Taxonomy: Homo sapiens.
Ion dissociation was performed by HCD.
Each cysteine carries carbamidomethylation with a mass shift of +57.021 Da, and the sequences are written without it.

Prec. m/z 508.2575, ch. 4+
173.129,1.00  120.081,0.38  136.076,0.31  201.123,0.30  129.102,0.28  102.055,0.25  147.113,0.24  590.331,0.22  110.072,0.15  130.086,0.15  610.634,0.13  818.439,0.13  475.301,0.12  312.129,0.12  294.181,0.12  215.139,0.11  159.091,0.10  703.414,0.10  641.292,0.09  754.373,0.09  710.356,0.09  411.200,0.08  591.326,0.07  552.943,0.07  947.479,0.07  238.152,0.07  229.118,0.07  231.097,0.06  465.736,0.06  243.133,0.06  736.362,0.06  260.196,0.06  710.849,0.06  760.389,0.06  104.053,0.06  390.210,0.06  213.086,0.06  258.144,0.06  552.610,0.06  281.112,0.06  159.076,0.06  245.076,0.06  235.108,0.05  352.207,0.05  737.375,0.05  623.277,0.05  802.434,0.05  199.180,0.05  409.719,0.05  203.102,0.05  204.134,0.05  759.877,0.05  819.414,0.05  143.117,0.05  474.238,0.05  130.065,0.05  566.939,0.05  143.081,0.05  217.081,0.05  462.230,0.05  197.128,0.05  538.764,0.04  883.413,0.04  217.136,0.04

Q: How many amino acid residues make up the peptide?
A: It has 18 residues.

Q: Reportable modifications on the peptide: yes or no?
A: None.

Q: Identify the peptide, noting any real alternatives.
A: SLSSHVTELEEDLDTARK 99%

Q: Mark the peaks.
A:
imm E	102.06
imm H	110.07
y1-H2O	129.10
y1-NH3	130.09
y1	147.11
a2	173.13
b2	201.12
internal TE-CO	203.10
internal TE-H2O	213.09
internal EL-CO	215.14
internal DT	217.08
internal DL	229.12
internal TE	231.10
y4++	238.15
internal EL	243.13
internal ED	245.08
internal SSH	312.13
y6++	352.21
y7++	409.72
internal SSHV	411.20
y8-NH3++	465.74
y8++	474.24
y4	475.30
y9++	538.76
y14+++	552.61
y14+++ isotope	552.94
y5	590.33
y16+++	610.63
y6	703.41
y12++	710.36
y13++	759.88
y7	818.44
y14-H2O++	819.41
y8	947.48

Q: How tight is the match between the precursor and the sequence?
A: theoretical_mz=508.2564; error=+2.2 ppm.

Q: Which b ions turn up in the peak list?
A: b2.

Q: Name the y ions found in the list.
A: y1, y4, y5, y6, y7, y8, y9, y12, y13, y14 and y16.